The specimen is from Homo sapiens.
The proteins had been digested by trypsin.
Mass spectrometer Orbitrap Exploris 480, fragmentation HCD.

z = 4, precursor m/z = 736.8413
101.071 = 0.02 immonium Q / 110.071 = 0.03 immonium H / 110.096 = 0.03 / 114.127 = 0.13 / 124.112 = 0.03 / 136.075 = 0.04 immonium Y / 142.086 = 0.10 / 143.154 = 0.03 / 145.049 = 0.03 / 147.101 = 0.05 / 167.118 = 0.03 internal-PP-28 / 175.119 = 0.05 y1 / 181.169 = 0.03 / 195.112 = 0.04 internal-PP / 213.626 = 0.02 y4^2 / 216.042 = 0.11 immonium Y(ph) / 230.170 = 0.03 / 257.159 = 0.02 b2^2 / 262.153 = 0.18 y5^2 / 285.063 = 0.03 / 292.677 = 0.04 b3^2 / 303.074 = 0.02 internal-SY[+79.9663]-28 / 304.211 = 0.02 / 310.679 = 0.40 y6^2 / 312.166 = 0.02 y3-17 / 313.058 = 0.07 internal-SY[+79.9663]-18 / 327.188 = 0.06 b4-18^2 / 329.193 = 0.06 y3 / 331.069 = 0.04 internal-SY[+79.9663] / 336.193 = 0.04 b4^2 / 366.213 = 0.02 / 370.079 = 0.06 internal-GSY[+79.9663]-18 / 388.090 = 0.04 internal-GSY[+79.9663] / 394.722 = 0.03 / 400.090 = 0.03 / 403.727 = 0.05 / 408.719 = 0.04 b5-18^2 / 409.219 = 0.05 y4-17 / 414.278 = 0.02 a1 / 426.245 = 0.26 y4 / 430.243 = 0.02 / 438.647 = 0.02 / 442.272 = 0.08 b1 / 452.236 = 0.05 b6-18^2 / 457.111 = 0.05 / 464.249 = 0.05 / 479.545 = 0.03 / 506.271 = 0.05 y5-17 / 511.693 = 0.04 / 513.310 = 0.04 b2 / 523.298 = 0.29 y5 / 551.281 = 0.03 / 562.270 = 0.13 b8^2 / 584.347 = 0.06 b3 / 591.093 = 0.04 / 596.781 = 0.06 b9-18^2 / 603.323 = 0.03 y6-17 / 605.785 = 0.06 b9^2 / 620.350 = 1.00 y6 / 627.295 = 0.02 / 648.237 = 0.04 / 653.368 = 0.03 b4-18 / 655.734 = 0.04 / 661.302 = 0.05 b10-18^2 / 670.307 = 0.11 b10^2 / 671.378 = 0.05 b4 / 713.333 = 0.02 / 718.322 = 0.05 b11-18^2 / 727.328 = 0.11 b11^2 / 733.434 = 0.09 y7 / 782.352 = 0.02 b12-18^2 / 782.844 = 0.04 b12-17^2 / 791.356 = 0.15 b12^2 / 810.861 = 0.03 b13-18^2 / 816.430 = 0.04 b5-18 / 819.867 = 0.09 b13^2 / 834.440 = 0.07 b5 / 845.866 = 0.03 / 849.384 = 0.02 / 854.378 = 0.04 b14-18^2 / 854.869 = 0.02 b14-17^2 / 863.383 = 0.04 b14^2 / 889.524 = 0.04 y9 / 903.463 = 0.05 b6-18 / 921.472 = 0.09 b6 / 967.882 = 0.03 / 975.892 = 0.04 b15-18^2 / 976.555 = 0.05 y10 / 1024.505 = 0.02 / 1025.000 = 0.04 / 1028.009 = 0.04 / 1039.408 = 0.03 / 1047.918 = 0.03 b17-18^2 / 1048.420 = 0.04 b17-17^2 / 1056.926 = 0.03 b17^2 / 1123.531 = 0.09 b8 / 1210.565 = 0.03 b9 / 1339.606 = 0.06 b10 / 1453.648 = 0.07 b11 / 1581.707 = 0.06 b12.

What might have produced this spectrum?
1. [+304.2071]-HAASYSSDSENQGSY[+79.9663]SGVIPPPPGR (prob. 90%)
2. [+304.2071]-HAASYSSDSENQGS[+79.9663]YSGVIPPPPGR (prob. 5%)

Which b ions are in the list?
b1, b2, b3, b4, b5, b6, b8, b9, b10, b11, b12, b13, b14 and b17.

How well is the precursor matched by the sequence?
The m/z calculates to 736.8413, so the error is 0.0 ppm.

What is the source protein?
RalBP1-associated Eps domain-containing protein 1 (REPS1, Q96D71), residues 112 to 136.

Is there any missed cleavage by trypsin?
Count: 0.